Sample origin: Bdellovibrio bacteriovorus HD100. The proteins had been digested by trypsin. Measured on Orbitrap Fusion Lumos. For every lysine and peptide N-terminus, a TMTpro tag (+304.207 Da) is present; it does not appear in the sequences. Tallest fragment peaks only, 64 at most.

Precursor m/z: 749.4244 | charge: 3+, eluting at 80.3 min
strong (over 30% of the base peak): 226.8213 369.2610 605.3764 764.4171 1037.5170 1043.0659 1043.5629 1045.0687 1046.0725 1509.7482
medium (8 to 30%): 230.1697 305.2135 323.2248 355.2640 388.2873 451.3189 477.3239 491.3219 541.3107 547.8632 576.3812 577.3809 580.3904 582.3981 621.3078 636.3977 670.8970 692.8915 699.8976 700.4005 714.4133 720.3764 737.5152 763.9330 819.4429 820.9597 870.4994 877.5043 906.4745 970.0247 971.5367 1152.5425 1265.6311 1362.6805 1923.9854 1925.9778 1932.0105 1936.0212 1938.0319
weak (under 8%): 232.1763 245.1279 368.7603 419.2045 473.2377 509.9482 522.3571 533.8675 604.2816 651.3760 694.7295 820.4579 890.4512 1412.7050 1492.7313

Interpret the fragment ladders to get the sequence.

Converting the precursor at m/z 749.4244 (3+) to neutral mass gives 2245.251 Da.

y series from the C-terminal end, starting value H2O + H+ (19.018):
y(n) 621.3078: +602.2900 = a gap of unknown composition
y(n) 720.3764: +99.0686 = V
y(n) 819.4429: +99.0665 = V
y(n) 906.4745: +87.0316 = S
y(n) 1037.5170: +131.0425 = M
y(n) 1152.5425: +115.0255 = D
y(n) 1265.6311: +113.0886 = L/I
y(n) 1412.7050: +147.0739 = F
y(n) 1509.7482: +97.0432 = P
Last y ion to whole peptide (MH+): 736.51 = K(+304.21) with the terminal +304.21

That gives KPFLDMSVV<602.2900>; these steps do not settle the rest. Read L as L or I.

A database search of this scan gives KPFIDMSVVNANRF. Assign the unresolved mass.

NANRF weighs 602.292, for the gap of 602.2900.
The whole peptide comes to 2245.254 Da, against 2245.251 measured.

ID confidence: firm
Fragment ions:
621.3078 → y5
720.3764 → y6
819.4429 → y7
906.4745 → y8
1037.5170 → y9
1152.5425 → y10
1265.6311 → y11
1412.7050 → y12
1509.7482 → y13
737.5152 → b1
369.2610 → b1++
491.3219 → b3++
547.8632 → b4++
605.3764 → b5++
670.8970 → b6++
714.4133 → b7++
870.4994 → b10++
419.2045 → y3-NH3
604.2816 → y5-NH3
1492.7313 → y13-NH3
473.2377 → internal PFID
305.2135 → tag ion